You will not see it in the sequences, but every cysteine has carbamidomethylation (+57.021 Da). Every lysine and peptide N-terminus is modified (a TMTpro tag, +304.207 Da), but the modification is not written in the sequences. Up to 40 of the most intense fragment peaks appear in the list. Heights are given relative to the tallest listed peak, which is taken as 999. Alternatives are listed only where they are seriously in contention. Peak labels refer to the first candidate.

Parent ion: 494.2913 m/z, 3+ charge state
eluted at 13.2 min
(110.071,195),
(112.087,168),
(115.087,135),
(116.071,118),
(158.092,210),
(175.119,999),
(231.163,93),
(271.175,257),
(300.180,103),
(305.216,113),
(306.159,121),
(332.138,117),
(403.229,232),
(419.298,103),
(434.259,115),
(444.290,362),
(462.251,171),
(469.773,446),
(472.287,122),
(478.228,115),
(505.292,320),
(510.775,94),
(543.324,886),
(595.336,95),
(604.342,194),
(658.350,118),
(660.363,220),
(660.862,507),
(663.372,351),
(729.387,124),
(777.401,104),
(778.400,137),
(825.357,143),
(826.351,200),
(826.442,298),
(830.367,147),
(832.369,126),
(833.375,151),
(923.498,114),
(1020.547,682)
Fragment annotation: 175.119: y1 +R | 472.287: y4 +PTV | 543.324: y5 +A | 658.350: y6 +D | 729.387: y7 +A | 826.442: y8 +P | 923.498: y9 +P | 462.251: y9++ | 1020.547: y10 +P | 510.775: y10++ | 231.163: b1++ +R | 469.773: b6++ | 505.292: b7++ +A | 604.342: b9++ +PT | 158.092: y1-NH3 | 271.175: b2-NH3++ | 595.336: b9-H2O++ | 478.228: internal PPPAD | 112.087: immonium R-NH3 | 305.216: whole tag
First choice: RPPPADAPTVR
Confidence in the match: near certain
Competing matches: none
Modified residues: only the fixed ones; Molecular formula: C59[13C]7H110N18[15N]2O18; Monoisotopic mass: 1479.8483 Da; Precursor error: +2.6 ppm; Intensity explained: 60%; Bonds covered: 9 of 10; Protein match: Trinucleotide repeat-containing gene 18 protein (TNRC18, O15417); Residues: 438-448; Species: Homo sapiens; Measured neutral mass: 1479.852 Da; Stretches of unproven order: P8-T9

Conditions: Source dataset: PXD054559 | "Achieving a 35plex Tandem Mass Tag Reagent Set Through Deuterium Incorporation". The analysed material came from Homo sapiens. Recorded for this sample: material: cells. Digested with trypsin. Frag. method: HCD.